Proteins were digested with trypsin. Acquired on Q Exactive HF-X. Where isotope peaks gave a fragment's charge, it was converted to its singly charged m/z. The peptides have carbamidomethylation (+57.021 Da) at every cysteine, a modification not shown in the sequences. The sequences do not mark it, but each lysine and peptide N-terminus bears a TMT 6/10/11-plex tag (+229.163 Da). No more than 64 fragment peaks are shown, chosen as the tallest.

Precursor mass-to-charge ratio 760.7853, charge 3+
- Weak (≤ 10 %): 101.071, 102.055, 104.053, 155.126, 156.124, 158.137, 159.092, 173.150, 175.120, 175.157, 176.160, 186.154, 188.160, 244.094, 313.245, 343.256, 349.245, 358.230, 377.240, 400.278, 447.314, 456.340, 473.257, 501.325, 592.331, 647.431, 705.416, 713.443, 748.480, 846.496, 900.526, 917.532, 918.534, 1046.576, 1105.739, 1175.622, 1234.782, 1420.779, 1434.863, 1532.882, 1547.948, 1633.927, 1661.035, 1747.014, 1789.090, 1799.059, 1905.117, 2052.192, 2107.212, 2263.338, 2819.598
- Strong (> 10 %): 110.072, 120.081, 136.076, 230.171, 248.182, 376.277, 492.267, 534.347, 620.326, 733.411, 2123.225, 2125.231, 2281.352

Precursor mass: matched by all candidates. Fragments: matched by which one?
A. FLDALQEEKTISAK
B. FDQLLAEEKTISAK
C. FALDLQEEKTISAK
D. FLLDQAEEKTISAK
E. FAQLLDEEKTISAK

FDQLLAEEKTISAK, listed as B. Matched fragment ions of the b and y series: 14 for A, 22 for B, 14 for C, 16 for D and 14 for E.

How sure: near certain, 99%
Fragment ions:
376.277  y(1)
447.314  y(2)
534.347  y(3)
647.431  y(4)
748.480  y(5)
1105.739  y(6)
1234.782  y(7)
1434.863  y(9)
1547.948  y(10)
1661.035  y(11)
1789.090  y(12)
377.240  b(1)
492.267  b(2)
620.326  b(3)
733.411  b(4)
846.496  b(5)
917.532  b(6)
1046.576  b(7)
1175.622  b(8)
1532.882  b(9)
1633.927  b(10)
1747.014  b(11)
349.245  a(1)
592.331  a(3)
705.416  a(4)
101.071  imm. Q
102.055  imm. E
120.081  imm. F
230.171  whole tag